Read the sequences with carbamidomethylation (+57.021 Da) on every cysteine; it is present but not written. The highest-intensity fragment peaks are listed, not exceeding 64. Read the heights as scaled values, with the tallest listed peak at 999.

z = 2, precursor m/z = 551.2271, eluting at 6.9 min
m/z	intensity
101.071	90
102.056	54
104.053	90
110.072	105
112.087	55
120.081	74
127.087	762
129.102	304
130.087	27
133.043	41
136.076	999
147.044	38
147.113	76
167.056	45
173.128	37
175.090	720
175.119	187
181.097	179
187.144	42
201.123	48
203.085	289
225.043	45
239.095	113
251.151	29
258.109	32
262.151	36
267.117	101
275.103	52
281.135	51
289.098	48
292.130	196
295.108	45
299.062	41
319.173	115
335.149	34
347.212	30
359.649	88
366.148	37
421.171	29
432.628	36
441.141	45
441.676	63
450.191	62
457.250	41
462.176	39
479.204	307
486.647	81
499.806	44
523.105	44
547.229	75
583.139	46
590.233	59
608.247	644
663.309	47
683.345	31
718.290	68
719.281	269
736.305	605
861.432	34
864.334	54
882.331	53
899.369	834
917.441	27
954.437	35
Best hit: AMYQECGSR
Estimated confidence: very high, 99%
Precursor error: +1.6 ppm
Backbone bonds with an ion: 7 of 8
From protein: Actin-like protein 10 (ACTL10, Q5JWF8)
Residues: 230-238
Ions assigned: 101.071 = Q immonium | 102.056 = E immonium | 104.053 = M immonium | 112.087 = R-NH3 immonium | 133.043 = C(cam) immonium | 136.076 = Y immonium | 175.090 = a2 | 175.119 = y1 | 203.085 = b2 | 258.109 = int QE | 262.151 = y2 | 292.130 = int YQ | 319.173 = y3 | 359.649 = y6-H2O²⁺ | 366.148 = b3 | 421.171 = int YQE | 441.676 = y7-NH3²⁺ | 450.191 = y7²⁺ | 462.176 = y4-NH3 | 479.204 = y4 | 590.233 = y5-H2O | 608.247 = y5 | 718.290 = y6-H2O | 719.281 = y6-NH3 | 736.305 = y6 | 899.369 = y7

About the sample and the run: Organism of origin: Homo sapiens. Conditions of this sample: material: ejaculated spermatozoa. Proteins were subjected to digestion with trypsin. Fragmentation technique: HCD.